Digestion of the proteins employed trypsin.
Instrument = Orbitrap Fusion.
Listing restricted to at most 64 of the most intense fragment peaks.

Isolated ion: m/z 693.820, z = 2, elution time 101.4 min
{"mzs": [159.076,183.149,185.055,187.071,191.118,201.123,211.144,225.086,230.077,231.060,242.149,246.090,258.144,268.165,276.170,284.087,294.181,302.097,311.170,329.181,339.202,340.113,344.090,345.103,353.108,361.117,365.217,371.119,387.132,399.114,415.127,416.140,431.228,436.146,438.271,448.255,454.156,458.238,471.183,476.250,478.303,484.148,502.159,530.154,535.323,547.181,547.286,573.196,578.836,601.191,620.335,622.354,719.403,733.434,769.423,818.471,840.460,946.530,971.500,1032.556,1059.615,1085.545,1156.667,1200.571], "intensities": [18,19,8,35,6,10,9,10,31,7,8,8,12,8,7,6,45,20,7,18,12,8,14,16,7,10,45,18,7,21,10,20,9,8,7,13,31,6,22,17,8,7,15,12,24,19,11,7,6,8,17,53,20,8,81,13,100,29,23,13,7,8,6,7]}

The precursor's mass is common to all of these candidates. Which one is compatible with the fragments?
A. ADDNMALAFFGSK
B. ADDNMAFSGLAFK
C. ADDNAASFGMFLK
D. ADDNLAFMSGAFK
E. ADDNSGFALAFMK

Choose B, ADDNMAFSGLAFK. Count the b and y ions that match: 9 for A, 14 for B, 6 for C, 8 for D and 6 for E.

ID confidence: 0.99
Explained peaks: 840.460 y8, 769.423 y7, 622.354 y6, 294.181 y2, 365.217 y3, 187.071 b2, 230.077 internal DN, 535.323 y5, 971.500 y9, 399.114 b4-NH3, 302.097 b3, 416.140 b4, 547.181 b5, 329.181 internal SGLA, 159.076 a2, 345.103 internal DDN, 258.144 internal SGL, 530.154 b5-NH3, 361.117 internal DNM, 601.191 b6-NH3, 1085.545 y10, 478.303 y4, 242.149 internal GLA, 246.090 internal NM, 276.170 y2-H2O, 1200.571 y11, 231.060 internal DD, 284.087 b3-H2O